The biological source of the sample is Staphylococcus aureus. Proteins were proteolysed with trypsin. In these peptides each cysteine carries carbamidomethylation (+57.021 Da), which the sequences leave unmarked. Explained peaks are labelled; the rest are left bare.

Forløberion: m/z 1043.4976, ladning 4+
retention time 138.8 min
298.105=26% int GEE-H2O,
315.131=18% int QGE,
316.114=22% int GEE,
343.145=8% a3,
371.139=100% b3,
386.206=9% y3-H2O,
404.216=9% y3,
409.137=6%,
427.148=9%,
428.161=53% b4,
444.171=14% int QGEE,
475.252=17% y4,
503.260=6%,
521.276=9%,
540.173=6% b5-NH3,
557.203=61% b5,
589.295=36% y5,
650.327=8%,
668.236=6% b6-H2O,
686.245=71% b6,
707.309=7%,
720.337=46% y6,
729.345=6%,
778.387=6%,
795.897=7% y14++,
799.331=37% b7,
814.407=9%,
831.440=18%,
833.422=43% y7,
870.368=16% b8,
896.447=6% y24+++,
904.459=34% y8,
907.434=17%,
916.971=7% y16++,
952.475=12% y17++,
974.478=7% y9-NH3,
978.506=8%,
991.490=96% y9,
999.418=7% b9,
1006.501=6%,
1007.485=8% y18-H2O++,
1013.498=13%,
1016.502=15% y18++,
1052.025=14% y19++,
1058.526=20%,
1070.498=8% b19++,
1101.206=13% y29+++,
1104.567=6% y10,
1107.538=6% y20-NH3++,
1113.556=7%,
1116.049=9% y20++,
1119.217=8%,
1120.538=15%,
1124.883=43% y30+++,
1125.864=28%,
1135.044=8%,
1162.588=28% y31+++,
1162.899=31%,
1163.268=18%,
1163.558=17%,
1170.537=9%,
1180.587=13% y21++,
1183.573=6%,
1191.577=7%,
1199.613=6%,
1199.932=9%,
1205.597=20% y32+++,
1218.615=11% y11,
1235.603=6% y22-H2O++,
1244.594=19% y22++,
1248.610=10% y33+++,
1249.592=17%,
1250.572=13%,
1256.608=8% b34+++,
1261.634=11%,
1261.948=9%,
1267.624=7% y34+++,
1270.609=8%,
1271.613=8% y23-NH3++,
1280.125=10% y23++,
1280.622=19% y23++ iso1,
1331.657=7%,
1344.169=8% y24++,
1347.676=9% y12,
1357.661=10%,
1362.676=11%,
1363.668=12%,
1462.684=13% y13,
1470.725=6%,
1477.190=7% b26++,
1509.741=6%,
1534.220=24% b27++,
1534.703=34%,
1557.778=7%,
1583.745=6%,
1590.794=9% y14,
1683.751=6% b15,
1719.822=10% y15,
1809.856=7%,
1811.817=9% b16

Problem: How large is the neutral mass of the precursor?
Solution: Take the m/z, subtract 1.00728, multiply what remains by 4, and you get 4169.961 Da.

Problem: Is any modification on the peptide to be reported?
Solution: Yes, namely cyclisation to pyroglutamate on the N-terminus.

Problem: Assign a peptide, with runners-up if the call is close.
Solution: [Gln->pyro-Glu]-QMQGEEIAEEDLQKAQEQAQAIEKDENISALMNAEQK
Match confidence: 90%
Competing matches: n/a

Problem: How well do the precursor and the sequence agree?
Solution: Calculated m/z: 1043.4915; error: +5.8 ppm.